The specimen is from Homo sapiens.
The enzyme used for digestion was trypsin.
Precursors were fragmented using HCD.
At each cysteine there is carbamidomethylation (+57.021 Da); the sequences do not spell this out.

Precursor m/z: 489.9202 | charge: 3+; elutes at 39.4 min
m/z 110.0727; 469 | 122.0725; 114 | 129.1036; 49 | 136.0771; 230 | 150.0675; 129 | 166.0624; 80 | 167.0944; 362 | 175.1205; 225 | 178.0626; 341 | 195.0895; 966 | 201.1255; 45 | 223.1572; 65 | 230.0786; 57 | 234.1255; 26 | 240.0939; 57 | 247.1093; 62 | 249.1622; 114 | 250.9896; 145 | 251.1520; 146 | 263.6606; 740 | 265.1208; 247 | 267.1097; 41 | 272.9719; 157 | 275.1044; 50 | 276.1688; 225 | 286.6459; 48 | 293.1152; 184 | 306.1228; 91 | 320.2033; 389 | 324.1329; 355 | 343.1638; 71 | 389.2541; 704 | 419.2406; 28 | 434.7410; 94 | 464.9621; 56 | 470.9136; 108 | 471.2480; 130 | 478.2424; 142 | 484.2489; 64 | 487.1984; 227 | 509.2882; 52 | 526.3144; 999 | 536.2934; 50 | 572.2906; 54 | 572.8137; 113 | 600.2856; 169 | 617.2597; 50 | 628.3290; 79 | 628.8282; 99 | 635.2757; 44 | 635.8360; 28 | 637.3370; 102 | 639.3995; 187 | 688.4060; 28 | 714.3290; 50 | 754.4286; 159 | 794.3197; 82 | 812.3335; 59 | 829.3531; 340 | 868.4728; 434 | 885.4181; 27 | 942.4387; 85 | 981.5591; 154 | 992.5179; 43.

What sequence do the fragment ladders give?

The precursor at m/z 489.9202 with charge 3+ has a neutral mass of 1466.739 Da.

From the C-terminus, the y series, with water plus one proton (19.018) as its origin:
y1 175.1205: +156.1027 = R
y2 276.1688: +101.0483 = T
y3 389.2541: +113.0853 = L/I
y4 526.3144: +137.0603 = H
y5 639.3995: +113.0851 = L/I
y6 754.4286: +115.0291 = tentatively D
y7 868.4728: +114.0442 = N
y8 981.5591: +113.0863 = L/I
Interval from the last y ion to the full peptide (MH+): 486.19 = a gap, left open

b-ion ladder, read starting at the N-terminus, from a single proton (1.007):
b2 195.0895: +194.0822 = a mass that would fit G + H
b3 324.1329: +129.0434 = E
b4 487.1984: +163.0655 = Y
b5 600.2856: +113.0872 = L/I
b6 714.3290: +114.0434 = N
b7 829.3531: +115.0241 = tentatively D
b8 942.4387: +113.0856 = L/I

So far the sequence reads [gap 194.0822]EYLN[gap 115.0241]LHLTR, with masses in place of the unread parts. I and L are not distinguished.

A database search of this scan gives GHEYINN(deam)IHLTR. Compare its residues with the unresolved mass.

The gap of 194.0822 is GH, calculated 194.080.
The gap of 115.0241 is N(deam), calculated 115.027.
Whole peptide: calculated 1466.727 Da, measured 1466.739.

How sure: confident
Fragment annotation:
175.1205,y1 +R
276.1688,y2 +T
389.2541,y3 +L
526.3144,y4 +H
263.6606,y4++
639.3995,y5 +I
320.2033,y5++
754.4286,y6 +N(deam)
868.4728,y7 +N
434.7410,y7++
981.5591,y8 +I
572.8137,y9++ +Y
637.3370,y10++ +E
470.9136,y11+++ +H
195.0895,b2 +GH
324.1329,b3 +E
487.1984,b4 +Y
600.2856,b5 +I
714.3290,b6 +N
829.3531,b7 +N(deam)
942.4387,b8 +I
509.2882,y4-NH3
628.3290,y10-H2O++
628.8282,y10-NH3++
306.1228,b3-H2O
812.3335,b7-NH3
167.0944,a2
572.2906,a5
484.2489,parent-NH3+++
223.1572,internal-IH-CO
230.0786,internal-NN(deam)
251.1520,internal-IH
265.1208,internal-EY-CO
267.1097,internal-HE
275.1044,internal-EY-H2O
293.1152,internal-EY
343.1638,internal-INN(deam)
110.0727,Imm-H
136.0771,Imm-Y
471.2480,y11+++ M+1